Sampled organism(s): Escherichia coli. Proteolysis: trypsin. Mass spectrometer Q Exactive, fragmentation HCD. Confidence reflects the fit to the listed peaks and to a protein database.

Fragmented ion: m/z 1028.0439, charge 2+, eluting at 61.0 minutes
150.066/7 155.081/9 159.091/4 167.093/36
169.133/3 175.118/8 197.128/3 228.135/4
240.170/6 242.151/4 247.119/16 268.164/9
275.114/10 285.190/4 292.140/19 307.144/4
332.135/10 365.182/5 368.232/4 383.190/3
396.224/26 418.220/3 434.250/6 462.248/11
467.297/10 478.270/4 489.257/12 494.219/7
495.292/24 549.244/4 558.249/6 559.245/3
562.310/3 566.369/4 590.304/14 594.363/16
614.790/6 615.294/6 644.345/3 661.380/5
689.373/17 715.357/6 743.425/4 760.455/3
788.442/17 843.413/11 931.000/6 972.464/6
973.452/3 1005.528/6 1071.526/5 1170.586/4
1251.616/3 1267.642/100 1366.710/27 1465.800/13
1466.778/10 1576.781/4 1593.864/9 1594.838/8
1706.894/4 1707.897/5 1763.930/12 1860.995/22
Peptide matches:
  H[Carbamidomethyl]PGLQVVPVVEQPEAGWR (0.60)
  [Carbamidomethyl]-HPGLQVVPVVEQPEAGWR (0.30)
The fragments leave the site open.
Observed mass: 2054.073 Da
Fragment annotation for the first candidate: 155.081: PG internal, 159.091: imm W, 167.093: a1, 169.133: VP-CO internal, 175.118: y1, 197.128: VP internal, 228.135: QV internal, 242.151: LQ internal, 268.164: PGL internal, 292.140: b2, 396.224: PGLQ internal, 418.220: y3, 434.250: a4, 462.248: b4, 489.257: y4, 495.292: PGLQV internal, 562.310: a5, 590.304: b5, 594.363: PGLQVV internal, 661.380: a6, 689.373: b6, 715.357: y6, 788.442: b7, 843.413: y7, 931.000: y17++, 972.464: y8, 1071.526: y9, 1170.586: y10, 1267.642: y11, 1366.710: y12, 1465.800: y13, 1593.864: y14, 1706.894: y15, 1707.897: y15 isotope, 1763.930: y16, 1860.995: y17